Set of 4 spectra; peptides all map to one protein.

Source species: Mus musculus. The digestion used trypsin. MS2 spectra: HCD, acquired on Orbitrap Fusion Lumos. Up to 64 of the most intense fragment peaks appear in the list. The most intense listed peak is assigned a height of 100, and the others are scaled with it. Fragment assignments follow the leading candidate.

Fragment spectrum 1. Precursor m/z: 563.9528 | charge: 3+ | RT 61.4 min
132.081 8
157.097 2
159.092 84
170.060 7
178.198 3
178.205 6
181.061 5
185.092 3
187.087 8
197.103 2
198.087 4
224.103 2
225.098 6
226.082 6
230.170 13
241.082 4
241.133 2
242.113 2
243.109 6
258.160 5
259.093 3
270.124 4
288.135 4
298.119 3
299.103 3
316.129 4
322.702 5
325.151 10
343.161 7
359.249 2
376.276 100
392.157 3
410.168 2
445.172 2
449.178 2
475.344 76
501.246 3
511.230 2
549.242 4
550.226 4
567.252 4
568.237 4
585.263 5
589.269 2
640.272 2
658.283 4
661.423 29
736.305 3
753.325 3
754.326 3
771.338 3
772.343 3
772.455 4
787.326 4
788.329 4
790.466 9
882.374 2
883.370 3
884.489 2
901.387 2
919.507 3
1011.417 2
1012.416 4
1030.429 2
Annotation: 376.276 (y1); 159.092 (imm(W)); 475.344 (y2); 661.423 (y3); 230.170 (tag ion); 790.466 (y4); 343.161 (int PSGT); 225.098 (b2-H2O); 243.109 (b2); 226.082 (b2-NH3); 322.702 (y3-NH3^2); 585.263 (b6); 288.135 (int TW); 567.252 (b6-H2O); 658.283 (int PSGTWE); 316.129 (int WE); 568.237 (b6-NH3); 772.455 (y4-H2O); 270.124 (int TW-H2O); 241.082 (int EE-H2O); 259.093 (int EE); 298.119 (int WE-H2O); 919.507 (y5); 185.092 (int PS); 771.338 (b7); 753.325 (b7-H2O); 882.374 (b8-H2O); 242.113 (int PSG); 224.103 (int PSG-H2O); 445.172 (int WEE); 1011.417 (b9-H2O); 157.097 (int PS-CO); 359.249 (y1-NH3); 410.168 (b4-NH3)
Call: QNPSGTWEEWVK[+229.1629] [99%]

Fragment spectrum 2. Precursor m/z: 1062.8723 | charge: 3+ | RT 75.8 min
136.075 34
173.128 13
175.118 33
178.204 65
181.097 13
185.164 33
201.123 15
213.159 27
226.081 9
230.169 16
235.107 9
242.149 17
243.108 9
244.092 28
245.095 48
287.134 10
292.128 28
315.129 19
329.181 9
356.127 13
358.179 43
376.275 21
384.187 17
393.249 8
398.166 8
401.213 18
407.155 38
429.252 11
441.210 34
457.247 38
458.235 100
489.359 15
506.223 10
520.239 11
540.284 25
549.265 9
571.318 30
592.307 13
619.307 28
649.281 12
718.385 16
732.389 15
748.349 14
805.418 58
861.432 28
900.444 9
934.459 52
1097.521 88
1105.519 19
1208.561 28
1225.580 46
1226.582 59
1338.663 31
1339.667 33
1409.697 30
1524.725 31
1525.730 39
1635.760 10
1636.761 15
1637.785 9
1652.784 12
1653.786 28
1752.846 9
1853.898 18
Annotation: 458.235 (y4); 1097.521 (y9); 1226.582 (y10 13C); 805.418 (y7); 934.459 (y8); 245.095 (int PM[+15.9949]); 1225.580 (y10); 358.179 (int PM[+15.9949]I); 1525.730 (y13 13C); 457.247 (int PM[+15.9949]IV); 136.075 (imm(Y)); 441.210 (y4-NH3); 175.118 (y1); 185.164 (int IV-CO); 1339.667 (y11 13C); 1524.725 (y13); 1338.663 (y11); 1409.697 (y12); 571.318 (y5); 292.128 (int QY); 244.092 (int QD); 1208.561 (y10-NH3); 213.159 (int IV); 315.129 (int QDA); 401.213 (y3); 384.187 (y3-NH3); 242.149 (int LQ); 230.169 (tag ion); 718.385 (y6); 201.123 (int VT); 1636.761 (y14-NH3 13C); 173.128 (int VT-CO); 1652.784 (y14); 1635.760 (y14-NH3); 287.134 (y2-NH3); 235.107 (int SF); 549.265 (y9^2); 329.181 (int TVQ)
Call: [+229.1629]-YQDIEPM[+15.9949]IVTVQDALQYESFIGPER [98%]

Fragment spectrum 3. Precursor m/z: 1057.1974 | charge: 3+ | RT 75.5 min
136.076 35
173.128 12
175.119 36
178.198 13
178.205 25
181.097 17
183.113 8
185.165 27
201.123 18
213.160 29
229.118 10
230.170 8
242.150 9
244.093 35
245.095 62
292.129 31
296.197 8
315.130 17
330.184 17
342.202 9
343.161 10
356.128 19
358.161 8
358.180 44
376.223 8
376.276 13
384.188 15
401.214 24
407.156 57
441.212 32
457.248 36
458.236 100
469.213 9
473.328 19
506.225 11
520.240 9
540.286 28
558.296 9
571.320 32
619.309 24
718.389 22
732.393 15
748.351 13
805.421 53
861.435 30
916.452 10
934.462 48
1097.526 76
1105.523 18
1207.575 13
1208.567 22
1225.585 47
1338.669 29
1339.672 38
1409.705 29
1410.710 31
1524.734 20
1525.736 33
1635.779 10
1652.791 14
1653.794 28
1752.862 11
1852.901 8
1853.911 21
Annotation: 458.236 (y4); 1097.526 (y9); 245.095 (int PM[+15.9949]); 407.156 (int YQD); 805.421 (y7); 934.462 (y8); 1225.585 (y10); 358.180 (int PM[+15.9949]I); 1339.672 (y11 13C); 175.119 (y1); 457.248 (int PM[+15.9949]IV); 136.076 (imm(Y)); 244.093 (int QD); 1525.736 (y13 13C); 571.320 (y5); 441.212 (y4-NH3); 292.129 (int YQ); 1410.710 (y12 13C); 861.435 (b7); 213.160 (b2); 1409.705 (y12); 1338.669 (y11); 185.165 (a2); 401.214 (y3); 619.309 (b5); 718.389 (y6); 1208.567 (y10-NH3); 1524.734 (y13); 1105.523 (b9); 201.123 (int VT); 315.130 (int QDA); 384.188 (y3-NH3); 732.393 (b6); 1652.791 (y14); 1207.575 (y10-H2O); 173.128 (int VT-CO); 506.225 (int VYQD); 1635.779 (y14-NH3); 229.118 (int DI); 916.452 (y8-H2O); 343.161 (int VQD); 520.240 (int YQDI); 242.150 (int LQ); 558.296 (int PM[+15.9949]IVT); 358.161 (int DIE); 183.113 (int VT-H2O); 376.223 (b3); 1852.901 (y16)
Call: IVYQDIEPM[+15.9949]IVTVQDALQYESFIGPER [95%]

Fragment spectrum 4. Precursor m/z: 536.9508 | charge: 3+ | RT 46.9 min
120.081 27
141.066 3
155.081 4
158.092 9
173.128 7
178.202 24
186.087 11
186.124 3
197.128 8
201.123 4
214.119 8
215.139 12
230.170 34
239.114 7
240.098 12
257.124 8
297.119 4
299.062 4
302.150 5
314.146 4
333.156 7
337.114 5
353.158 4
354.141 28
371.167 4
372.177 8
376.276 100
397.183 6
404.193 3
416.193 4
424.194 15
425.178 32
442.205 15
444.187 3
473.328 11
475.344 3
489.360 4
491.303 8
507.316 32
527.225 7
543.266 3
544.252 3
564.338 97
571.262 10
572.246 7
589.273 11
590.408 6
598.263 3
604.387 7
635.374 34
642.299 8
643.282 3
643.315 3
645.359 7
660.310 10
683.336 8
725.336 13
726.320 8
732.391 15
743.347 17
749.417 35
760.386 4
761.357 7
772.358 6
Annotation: 376.276 (y1); 564.338 (y3); 749.417 (y5); 230.170 (tag ion); 635.374 (y4); 425.178 (b4-NH3); 507.316 (y2); 354.141 (b3-NH3); 120.081 (imm(F)); 743.347 (b7-H2O); 732.391 (y5-NH3); 442.205 (b4); 424.194 (b4-H2O); 240.098 (b2-NH3); 589.273 (b5); 186.087 (int NA); 571.262 (b5-H2O); 660.310 (b6); 158.092 (int NA-CO); 642.299 (b6-H2O); 214.119 (int VN); 257.124 (b2); 572.246 (b5-NH3); 333.156 (int NAF); 239.114 (b2-H2O); 173.128 (int TV-CO); 761.357 (b7); 201.123 (int TV); 371.167 (b3); 353.158 (b3-H2O); 314.146 (int QNA); 643.282 (b6-NH3); 186.124 (int VN-CO); 404.193 (int NAFA)
Call: QQNAFATVNAGMK[+229.1629] [99%]

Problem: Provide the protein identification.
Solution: Aldehyde oxidase 3 (Aox3, G3X982).

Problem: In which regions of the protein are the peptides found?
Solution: QQNAFATVNAGMK (434-446), IVYQDIEPMIVTVQDALQYESFIGPER (691-717), YQDIEPMIVTVQDALQYESFIGPER (693-717), QNPSGTWEEWVK (1112-1123).

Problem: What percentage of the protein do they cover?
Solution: 52 of 1335 residues (4%).